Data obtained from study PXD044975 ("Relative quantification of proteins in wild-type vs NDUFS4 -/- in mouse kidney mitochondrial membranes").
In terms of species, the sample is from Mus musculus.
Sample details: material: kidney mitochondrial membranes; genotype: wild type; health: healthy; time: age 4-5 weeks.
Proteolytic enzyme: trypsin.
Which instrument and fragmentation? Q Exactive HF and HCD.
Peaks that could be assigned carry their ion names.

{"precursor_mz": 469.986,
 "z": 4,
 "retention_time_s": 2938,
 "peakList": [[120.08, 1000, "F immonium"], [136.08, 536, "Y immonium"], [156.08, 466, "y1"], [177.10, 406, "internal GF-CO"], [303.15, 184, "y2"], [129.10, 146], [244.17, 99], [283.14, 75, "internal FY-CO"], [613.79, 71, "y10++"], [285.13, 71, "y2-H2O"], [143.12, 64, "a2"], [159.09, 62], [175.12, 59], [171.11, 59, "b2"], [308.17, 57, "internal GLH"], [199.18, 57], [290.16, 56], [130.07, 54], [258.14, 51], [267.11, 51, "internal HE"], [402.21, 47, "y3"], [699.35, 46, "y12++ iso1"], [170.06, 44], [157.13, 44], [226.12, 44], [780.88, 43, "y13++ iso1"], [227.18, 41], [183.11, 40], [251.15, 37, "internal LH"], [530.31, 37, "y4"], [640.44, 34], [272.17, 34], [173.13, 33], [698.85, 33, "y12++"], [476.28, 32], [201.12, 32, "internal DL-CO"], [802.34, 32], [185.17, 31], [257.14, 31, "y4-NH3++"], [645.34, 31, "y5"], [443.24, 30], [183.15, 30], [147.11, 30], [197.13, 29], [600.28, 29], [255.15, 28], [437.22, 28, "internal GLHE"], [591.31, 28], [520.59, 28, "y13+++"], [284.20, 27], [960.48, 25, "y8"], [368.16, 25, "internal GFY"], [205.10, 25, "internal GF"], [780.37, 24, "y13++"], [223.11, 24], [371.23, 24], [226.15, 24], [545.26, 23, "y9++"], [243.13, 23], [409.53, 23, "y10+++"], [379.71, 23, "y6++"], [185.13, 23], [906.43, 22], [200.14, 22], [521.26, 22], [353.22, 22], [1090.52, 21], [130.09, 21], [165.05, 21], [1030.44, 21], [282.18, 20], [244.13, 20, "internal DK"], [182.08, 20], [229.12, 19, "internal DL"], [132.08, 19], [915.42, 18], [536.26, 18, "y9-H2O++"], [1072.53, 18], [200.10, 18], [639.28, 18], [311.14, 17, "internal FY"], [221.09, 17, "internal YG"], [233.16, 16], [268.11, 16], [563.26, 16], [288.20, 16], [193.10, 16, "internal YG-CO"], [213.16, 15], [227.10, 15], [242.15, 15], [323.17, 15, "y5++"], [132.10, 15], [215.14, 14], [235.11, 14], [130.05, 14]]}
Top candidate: LGFYGLHESDLDKVFH
Probability correct: 99%
Other contenders: n/a
PTMs: none
Calculated monoisotopic mass: 1875.9155 Da
Intensity explained: 67%
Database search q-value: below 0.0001
Organism: Mus musculus
Neutral mass: 1875.915 Da
Order not shown by the fragments: L1-G2, G5-L6, S9-D10